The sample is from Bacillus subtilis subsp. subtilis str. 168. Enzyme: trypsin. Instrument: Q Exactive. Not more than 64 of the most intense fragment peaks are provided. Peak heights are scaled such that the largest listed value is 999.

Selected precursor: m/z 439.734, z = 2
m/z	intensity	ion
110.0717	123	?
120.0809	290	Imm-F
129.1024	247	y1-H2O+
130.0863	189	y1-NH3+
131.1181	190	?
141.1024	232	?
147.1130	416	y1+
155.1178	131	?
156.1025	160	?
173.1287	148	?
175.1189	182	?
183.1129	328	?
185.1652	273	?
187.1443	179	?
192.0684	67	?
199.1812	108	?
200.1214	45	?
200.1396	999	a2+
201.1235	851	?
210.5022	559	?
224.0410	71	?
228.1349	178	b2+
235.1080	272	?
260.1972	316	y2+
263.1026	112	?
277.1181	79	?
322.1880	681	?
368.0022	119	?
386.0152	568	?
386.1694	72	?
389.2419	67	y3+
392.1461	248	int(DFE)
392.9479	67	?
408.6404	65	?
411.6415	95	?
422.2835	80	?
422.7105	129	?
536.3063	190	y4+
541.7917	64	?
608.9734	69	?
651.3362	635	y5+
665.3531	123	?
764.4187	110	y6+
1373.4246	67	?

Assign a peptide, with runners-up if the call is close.
NLDFELK (85%); NIDFEIK (15%)
The sequence fits with Ile and with Leu.